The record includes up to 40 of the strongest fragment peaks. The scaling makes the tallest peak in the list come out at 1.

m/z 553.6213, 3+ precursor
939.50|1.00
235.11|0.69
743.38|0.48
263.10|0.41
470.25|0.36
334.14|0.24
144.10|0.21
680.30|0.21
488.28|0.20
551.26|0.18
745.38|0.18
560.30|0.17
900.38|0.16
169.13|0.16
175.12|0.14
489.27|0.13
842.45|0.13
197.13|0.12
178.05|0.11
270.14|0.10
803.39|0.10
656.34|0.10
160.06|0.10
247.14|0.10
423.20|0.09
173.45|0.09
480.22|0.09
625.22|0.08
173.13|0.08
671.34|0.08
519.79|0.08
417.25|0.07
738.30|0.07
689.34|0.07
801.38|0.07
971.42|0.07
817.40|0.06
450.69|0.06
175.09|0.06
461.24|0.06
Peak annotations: 169.13 -> int. VP-CO; 175.12 -> y1; 197.13 -> int. VP; 235.11 -> a2; 263.10 -> b2; 334.14 -> b3; 461.24 -> y9-H2O 2+; 470.25 -> y9 2+; 519.79 -> y10 2+; 656.34 -> y6; 743.38 -> y7; 817.40 -> b8; 842.45 -> y8; 939.50 -> y9
Best match: DFAVSTVPVSGSSHLR (secure, 99%)
PTMs: none
Theoretical neutral mass: 1657.8424 Da
Precursor mass error: -0.2 ppm
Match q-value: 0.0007
Stretches of unproven order: D1-F2, V4-T6, G11-L15

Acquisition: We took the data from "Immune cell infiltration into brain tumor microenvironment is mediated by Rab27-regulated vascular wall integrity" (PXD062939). Sample from Mus musculus. The study asks how the small GTPase Rab27 shapes brain vascular integrity and immune cell entry into brain tumors. CD31-positive endothelial cells were sorted from brains of Rab27a/b double heterozygous and double knockout mice, from normal brain and from GL261 glioma tumors, and compared by label-free proteomics. Experimental condition: genotype: Rab27a/b double heterozygous; time: 3 months of age. The sample was digested using trypsin. Instrument for these spectra: Orbitrap Fusion.